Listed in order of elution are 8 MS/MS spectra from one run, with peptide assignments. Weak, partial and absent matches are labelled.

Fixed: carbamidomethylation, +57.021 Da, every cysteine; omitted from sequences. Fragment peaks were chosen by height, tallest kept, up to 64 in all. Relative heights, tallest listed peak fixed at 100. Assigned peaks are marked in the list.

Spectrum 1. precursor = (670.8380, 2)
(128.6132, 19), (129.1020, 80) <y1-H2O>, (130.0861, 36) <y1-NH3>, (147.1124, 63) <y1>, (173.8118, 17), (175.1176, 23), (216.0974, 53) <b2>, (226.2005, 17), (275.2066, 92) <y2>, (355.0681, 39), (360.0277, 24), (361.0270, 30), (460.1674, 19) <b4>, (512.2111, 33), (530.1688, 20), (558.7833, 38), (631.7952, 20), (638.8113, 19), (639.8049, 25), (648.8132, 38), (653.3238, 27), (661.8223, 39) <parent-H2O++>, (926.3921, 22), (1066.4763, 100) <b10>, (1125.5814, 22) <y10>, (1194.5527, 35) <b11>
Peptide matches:
* SQEDVVTGLDKK and a sodium ion in place of a proton (+21.982 Da), position not fixed by the fragments (confidence 0.40)

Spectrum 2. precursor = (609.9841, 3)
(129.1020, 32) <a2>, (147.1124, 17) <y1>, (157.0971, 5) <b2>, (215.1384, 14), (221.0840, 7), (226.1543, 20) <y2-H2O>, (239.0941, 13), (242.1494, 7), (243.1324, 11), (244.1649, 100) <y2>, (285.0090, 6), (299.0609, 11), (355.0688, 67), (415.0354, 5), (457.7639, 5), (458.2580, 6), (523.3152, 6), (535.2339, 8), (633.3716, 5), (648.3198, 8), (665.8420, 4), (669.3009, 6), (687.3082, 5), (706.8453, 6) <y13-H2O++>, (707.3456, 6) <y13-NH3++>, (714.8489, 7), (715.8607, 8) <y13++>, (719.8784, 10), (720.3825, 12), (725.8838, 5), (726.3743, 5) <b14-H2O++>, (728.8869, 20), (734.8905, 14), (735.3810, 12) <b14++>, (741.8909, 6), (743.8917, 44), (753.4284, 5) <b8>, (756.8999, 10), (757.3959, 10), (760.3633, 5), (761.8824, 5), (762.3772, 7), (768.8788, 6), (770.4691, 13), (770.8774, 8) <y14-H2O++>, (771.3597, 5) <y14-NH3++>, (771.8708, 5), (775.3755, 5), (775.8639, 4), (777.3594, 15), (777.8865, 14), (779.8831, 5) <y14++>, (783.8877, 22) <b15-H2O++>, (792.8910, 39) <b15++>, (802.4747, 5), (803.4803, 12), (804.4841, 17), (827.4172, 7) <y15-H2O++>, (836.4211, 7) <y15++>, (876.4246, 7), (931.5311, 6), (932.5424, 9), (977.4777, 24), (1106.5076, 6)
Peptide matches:
* GVIQAAGRDHIIISDPK plus a calcium ion in place of two protons (+37.947 Da), site not determined (confidence 0.40)

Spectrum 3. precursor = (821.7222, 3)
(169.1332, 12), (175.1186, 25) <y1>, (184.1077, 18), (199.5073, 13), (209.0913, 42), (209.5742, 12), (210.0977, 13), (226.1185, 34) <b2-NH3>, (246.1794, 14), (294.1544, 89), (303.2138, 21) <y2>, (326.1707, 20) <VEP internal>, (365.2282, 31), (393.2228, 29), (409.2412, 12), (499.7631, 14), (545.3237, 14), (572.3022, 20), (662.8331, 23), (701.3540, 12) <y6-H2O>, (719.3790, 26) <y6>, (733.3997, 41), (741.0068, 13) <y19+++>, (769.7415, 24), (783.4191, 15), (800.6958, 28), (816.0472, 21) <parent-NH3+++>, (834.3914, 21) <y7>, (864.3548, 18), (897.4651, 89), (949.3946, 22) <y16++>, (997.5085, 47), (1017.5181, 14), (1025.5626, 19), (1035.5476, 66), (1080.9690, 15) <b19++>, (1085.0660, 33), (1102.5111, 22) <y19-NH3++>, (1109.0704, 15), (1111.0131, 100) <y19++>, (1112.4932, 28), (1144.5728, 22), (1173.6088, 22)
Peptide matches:
* NKPILLEVEPVDEDDADTEKR with a calcium ion in place of two protons (+37.947 Da); the site is not settled (confidence 0.40)

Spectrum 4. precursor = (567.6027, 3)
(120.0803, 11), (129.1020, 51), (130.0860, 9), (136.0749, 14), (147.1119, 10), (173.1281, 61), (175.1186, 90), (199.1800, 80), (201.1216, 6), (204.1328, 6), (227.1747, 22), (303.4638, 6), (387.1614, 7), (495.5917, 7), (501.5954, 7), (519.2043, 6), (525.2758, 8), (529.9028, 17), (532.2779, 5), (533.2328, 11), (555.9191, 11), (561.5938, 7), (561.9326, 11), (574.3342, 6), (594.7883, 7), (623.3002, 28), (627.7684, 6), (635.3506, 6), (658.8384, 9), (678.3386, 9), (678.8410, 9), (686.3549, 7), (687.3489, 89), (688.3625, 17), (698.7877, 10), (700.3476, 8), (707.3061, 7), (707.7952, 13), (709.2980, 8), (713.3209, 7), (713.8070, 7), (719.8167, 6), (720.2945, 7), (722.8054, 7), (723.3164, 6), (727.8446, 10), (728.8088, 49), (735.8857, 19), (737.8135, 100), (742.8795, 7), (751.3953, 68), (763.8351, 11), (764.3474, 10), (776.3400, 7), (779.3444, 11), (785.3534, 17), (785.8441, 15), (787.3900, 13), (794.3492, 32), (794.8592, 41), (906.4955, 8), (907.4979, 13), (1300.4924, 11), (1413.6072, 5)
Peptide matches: unidentified

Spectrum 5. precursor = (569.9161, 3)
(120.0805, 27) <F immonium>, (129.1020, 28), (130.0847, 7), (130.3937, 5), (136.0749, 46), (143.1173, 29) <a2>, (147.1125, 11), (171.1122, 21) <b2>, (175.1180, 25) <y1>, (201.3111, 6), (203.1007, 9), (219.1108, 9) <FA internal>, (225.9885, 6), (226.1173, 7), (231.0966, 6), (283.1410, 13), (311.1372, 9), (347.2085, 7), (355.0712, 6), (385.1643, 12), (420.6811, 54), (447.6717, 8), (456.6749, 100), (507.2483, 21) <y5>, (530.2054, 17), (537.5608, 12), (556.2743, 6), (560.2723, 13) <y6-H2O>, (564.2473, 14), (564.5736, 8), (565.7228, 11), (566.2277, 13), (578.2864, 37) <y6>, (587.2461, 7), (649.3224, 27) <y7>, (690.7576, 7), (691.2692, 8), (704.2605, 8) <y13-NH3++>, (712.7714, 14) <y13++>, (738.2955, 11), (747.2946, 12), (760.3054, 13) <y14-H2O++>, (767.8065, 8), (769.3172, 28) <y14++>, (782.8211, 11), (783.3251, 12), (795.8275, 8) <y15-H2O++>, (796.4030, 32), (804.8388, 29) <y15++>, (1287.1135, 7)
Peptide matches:
* VALSEMQDFAAGTSSR plus a calcium ion in place of two protons (+37.947 Da), site not determined (confidence 0.90)

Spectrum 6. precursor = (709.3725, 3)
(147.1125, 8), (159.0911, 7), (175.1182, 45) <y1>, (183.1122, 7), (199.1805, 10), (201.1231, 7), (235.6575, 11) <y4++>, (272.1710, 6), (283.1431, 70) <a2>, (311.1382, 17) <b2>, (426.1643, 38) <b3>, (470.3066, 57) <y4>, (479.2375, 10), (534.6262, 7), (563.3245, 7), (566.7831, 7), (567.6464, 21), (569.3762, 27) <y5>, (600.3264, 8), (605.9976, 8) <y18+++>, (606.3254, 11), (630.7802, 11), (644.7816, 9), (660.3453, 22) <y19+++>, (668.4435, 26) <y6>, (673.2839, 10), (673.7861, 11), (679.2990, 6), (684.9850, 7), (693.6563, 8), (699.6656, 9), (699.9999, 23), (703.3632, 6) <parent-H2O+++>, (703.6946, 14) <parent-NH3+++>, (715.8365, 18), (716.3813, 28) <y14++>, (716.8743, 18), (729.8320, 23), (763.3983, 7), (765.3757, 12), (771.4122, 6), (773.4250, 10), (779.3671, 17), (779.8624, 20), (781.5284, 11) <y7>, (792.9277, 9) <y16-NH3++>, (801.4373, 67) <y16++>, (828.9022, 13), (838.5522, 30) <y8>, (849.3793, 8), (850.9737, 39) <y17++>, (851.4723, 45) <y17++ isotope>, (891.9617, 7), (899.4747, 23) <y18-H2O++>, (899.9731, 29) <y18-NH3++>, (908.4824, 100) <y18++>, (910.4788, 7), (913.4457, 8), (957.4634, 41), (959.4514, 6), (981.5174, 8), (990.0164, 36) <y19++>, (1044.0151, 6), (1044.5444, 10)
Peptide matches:
* FYDVGIAVAANEGLVVPVVR + a potassium ion in place of a proton (+37.956 Da) (site open) (confidence 0.90)

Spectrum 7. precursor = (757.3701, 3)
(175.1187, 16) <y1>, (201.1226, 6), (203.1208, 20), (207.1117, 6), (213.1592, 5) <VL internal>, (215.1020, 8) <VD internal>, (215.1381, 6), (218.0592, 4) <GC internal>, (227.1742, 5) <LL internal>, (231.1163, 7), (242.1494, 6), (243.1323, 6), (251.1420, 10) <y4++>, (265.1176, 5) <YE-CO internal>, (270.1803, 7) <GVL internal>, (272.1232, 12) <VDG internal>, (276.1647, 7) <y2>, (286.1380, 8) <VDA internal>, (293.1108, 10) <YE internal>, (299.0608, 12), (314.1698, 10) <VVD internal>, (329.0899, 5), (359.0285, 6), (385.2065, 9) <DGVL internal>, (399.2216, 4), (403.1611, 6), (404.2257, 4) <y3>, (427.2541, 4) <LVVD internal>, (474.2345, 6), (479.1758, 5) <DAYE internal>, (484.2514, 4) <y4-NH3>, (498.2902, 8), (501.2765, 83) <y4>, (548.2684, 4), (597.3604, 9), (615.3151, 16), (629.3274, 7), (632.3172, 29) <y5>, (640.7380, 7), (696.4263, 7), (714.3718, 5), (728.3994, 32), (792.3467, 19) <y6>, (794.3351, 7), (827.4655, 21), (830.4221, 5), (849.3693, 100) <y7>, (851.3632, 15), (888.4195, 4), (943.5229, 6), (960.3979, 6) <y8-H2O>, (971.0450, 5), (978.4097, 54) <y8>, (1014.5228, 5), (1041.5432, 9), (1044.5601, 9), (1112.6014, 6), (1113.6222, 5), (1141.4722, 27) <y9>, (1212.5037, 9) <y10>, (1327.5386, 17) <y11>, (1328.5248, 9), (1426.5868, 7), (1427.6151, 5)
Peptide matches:
* M(+15.99)VDGVLLVVDAYEGCMPQTR as its M+1 isotope (confidence 0.90)
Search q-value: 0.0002

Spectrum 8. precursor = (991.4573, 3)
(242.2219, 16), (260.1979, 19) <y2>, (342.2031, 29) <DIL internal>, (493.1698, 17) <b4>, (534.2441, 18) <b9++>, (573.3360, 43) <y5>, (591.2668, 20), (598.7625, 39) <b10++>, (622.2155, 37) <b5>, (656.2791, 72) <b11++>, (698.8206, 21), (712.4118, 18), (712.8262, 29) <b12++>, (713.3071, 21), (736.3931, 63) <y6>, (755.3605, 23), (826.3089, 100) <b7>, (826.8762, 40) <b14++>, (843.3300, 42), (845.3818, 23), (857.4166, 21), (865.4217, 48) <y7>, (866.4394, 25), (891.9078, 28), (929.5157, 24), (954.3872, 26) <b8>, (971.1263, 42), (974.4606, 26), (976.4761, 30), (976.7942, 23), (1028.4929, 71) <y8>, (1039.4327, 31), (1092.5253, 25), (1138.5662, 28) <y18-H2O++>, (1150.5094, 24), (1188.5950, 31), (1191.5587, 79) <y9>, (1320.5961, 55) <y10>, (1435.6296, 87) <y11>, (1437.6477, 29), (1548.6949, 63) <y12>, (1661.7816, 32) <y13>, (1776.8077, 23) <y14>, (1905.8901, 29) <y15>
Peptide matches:
* M(+15.99)YE(-18.01)AEGFKIEDILDEYYEYGQQIK (confidence 0.70)
* M(+15.99)YEAE(-18.01)GFKIEDILDEYYEYGQQIK (confidence 0.15)

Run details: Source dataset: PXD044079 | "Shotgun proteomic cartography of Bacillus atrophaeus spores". Species of origin: Bacillus atrophaeus ATCC 9372. Conditions of this sample: strain: ATCC 9372; material: spores; extract: SDS-PAGE single band, trypsin digest. Cleaved with trypsin. The peptides were measured on Q Exactive HF.